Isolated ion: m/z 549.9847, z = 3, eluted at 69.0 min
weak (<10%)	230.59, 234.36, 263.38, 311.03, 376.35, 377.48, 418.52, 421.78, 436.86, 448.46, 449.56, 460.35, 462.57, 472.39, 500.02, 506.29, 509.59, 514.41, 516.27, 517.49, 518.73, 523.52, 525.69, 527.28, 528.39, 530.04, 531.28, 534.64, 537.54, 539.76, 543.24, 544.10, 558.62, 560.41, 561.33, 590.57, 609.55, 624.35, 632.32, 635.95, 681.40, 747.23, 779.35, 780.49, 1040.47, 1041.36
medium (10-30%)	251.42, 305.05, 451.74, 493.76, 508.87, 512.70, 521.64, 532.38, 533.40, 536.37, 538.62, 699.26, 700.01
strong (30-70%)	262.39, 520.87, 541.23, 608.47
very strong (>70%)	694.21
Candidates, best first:
* LHK[TMT6plex]PPVDVGVDSR (prob. 99%)
Modifications: a TMT 6/10/11-plex tag on K3
Error: +1.0 ppm
Intensity explained: 41%
Cleavages seen: 7 of 12
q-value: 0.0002
Protein match: Monocarboxylate transporter 4 (Slc16a3, P57787)
Neutral mass: 1646.932 Da
Order taken from the database: L1-H2, P5-V6, G9-D11, S12-R13
Ion assignments: y2+ = 262.39, y9++ = 472.39, y10++ = 520.87, b2+ = 251.42, b3+ = 608.47, b3++ = 305.05, b6++ = 451.74, b7++ = 508.87, b8++ = 558.62, b11++ = 694.21, b3-H2O+ = 590.57, y12+++ or y10-NH3++ = 512.70, precursor-H2O+++ = 544.10, b3+ isotope = 609.55

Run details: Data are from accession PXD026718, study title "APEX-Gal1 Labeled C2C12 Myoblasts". Source species: Mus musculus. Sample conditions: strain: C2C12; material: myoblast cells; treatment: APEX-galectin-1 proximity labeling; extract: streptavidin enrichment of biotinylated proteins. Proteins were digested with trypsin. Instrument: Orbitrap Fusion (fragmentation by CID). Fragment masses are of low resolution, good to about 0.5 m/z.